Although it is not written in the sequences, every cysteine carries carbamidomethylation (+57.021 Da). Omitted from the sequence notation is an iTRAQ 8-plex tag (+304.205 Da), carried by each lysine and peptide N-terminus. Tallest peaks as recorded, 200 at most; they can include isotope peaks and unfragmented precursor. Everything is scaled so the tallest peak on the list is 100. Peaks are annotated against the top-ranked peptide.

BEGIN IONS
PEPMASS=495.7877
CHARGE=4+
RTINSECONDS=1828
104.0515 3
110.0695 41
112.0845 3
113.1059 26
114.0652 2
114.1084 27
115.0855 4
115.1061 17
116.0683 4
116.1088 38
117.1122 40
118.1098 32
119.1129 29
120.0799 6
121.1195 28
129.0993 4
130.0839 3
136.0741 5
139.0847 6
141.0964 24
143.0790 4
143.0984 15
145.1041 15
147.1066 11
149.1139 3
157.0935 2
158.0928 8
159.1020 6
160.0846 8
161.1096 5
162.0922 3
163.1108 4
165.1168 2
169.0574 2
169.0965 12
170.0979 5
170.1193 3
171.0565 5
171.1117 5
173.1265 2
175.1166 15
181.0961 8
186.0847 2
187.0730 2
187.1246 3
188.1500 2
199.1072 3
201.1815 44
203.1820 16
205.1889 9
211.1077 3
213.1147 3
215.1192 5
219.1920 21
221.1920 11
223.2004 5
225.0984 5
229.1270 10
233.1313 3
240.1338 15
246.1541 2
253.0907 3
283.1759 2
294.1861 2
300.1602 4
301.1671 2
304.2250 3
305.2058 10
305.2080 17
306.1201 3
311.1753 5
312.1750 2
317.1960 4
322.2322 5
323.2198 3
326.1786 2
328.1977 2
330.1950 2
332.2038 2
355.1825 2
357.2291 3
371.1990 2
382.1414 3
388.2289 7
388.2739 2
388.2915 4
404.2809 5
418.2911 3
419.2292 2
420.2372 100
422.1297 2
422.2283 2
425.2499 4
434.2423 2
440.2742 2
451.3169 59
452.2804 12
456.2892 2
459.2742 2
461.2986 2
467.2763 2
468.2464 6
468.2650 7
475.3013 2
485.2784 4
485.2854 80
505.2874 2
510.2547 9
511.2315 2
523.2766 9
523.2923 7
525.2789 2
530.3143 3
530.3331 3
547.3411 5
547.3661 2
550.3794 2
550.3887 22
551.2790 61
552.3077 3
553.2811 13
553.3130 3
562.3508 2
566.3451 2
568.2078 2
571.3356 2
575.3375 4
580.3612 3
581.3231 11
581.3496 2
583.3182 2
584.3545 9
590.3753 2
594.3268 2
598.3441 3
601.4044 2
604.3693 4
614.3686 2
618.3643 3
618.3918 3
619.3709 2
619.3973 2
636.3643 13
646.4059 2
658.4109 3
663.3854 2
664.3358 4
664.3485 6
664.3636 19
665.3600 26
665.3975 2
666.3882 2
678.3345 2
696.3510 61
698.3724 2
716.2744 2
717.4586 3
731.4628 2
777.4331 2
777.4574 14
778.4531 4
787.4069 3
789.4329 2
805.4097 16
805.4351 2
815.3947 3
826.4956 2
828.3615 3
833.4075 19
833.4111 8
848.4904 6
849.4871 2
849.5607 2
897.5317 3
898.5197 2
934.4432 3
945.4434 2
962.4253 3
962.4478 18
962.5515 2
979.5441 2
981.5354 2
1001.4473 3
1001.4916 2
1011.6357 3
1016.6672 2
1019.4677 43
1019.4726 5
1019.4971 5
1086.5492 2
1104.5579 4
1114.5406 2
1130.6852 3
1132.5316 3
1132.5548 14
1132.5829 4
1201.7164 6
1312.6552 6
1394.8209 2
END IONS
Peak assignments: 420.2372 is b(1); 485.2854 is y(5); 117.1122 is reporter ion; 116.1088 is reporter ion; 118.1098 is reporter ion; 119.1129 is reporter ion; 121.1195 is reporter ion; 114.1084 is reporter ion; 113.1059 is reporter ion; 115.1061 is reporter ion; 240.1338 is internal-PAA; 175.1166 is y(1); 229.1270 is y(2)-NH3; 584.3545 is y(6); 158.0928 is y(1)-NH3; 388.2289 is y(4); 468.2650 is y(5)-NH3; 1201.7164 is y(9); 159.1020 is y(3)^2+; 317.1960 is y(3); 300.1602 is y(3)-NH3; 104.0515 is immonium M; 1130.6852 is y(8); 717.4586 is internal-VANK; 246.1541 is y(2); 1016.6672 is y(7); 371.1990 is y(4)-NH3
Candidates, best first:
* DM[Oxidation]LVANKVPAAAR (prob. 90%)
Calculated mass: 1979.1447 Da | Error: -11.6 ppm | Explained intensity: 32% | Bond coverage: 10 of 12 | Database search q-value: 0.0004 | Source protein: Large ribosomal subunit protein uL10 (Rplp0, O89073)

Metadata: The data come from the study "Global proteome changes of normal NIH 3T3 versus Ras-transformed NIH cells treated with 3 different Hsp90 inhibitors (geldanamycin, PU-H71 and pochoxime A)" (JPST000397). Sample species: Mus musculus. The protein sample was treated with trypsin for digestion. The spectra were recorded on TripleTOF 5600.